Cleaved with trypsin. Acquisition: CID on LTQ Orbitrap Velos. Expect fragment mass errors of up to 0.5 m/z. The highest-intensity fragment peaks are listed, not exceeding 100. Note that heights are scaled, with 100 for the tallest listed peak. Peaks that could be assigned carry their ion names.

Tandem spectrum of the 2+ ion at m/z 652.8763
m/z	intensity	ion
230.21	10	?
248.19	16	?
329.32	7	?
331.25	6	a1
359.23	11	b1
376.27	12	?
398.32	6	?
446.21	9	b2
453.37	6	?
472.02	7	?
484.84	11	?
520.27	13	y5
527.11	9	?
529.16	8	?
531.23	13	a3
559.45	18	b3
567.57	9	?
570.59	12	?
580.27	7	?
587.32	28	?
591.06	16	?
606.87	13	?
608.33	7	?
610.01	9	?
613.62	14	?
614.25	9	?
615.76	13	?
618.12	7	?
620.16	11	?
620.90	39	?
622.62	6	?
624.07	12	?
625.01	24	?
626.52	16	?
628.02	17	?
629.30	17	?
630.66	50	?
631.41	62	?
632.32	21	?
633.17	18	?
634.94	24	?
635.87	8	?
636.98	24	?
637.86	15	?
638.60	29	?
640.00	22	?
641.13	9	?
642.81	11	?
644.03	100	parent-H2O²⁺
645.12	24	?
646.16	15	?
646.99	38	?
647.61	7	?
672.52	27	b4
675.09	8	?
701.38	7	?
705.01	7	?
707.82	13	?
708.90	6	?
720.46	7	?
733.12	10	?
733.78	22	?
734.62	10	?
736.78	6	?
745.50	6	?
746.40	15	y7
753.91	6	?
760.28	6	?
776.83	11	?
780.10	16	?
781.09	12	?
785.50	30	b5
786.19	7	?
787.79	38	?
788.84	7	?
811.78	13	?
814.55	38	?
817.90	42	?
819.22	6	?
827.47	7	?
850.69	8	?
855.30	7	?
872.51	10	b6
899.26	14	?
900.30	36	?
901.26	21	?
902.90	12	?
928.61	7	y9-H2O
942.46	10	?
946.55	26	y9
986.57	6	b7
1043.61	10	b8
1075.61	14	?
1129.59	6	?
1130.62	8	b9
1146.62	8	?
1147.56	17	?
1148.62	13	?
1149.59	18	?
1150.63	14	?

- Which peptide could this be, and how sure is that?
  (tmt)-ESILISNGSR (very high)

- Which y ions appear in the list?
  y5, y7 and y9.